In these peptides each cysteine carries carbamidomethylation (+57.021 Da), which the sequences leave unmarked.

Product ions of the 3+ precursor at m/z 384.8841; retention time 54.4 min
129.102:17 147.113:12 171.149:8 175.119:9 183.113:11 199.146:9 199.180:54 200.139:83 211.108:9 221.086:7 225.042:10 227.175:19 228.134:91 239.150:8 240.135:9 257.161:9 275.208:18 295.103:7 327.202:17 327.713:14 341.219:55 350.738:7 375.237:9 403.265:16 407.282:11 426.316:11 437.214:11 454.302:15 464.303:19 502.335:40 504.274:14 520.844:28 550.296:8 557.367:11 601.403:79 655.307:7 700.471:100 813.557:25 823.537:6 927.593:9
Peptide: ALHDIVELSR - 0.90
Modifications: none
Monoisotopic mass: 1151.6299 Da
Precursor error: +0.5 ppm
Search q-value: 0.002
Explained peaks: 175.119 y(1), 375.237 y(3), 437.214 b(4), 504.274 y(4), 550.296 b(5)
Further peaks fit a co-eluting peptide: ILNIVVVQKK/3 at m/z 385.26, with 147.113 y(1), 227.175 b(2), 275.208 y(2), 341.219 b(3), 403.265 y(3), 454.302 b(4), 502.335 y(4), 601.403 y(5), 700.471 y(6), 813.557 y(7), 927.593 y(8)

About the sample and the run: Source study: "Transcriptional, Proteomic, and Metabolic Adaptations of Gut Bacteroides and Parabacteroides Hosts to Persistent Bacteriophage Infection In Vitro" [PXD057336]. Digestion: trypsin. The fragmentation method was HCD, and the measurements were made on Orbitrap Exploris 480.